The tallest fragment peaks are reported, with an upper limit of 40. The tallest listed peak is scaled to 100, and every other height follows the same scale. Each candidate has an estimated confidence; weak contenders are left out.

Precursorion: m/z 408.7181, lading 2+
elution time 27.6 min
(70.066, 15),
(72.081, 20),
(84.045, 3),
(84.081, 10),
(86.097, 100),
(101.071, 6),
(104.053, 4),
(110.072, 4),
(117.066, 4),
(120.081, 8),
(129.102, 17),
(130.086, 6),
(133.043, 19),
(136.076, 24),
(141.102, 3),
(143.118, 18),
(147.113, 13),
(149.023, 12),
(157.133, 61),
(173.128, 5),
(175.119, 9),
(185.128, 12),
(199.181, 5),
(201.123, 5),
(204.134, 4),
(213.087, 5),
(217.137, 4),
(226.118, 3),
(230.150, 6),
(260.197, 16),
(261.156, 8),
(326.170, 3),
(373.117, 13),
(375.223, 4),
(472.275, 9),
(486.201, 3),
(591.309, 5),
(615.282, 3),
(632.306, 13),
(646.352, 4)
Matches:
1. AIC(+57.02)PDLK (almost certain, 99%)
Monoisotopic mass: 815.4211 Da
Error: +0.6 ppm
Matched intensity: 66%
Backbone bonds with an ion: 5 of 6
Precursor neutral mass: 815.422 Da
Ions assigned: 86.097 = Imm-L/I, 157.133 = a2, 133.043 = Imm-C(cam), 129.102 = y1-H2O, 260.197 = y2, 70.066 = Imm-P, 373.117 = int. C(+57.02)PD, 147.113 = y1, 632.306 = y5, 185.128 = b2, 84.081 = Imm-K-NH3, 472.275 = y4, 130.086 = y1-NH3, 213.087 = int. PD, 375.223 = y3, 486.201 = int. IC(+57.02)PD, 615.282 = y5-NH3, 326.170 = int. PDL

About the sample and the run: Sample conditions: material: liver. Proteins were digested with trypsin. The method of fragmentation was HCD.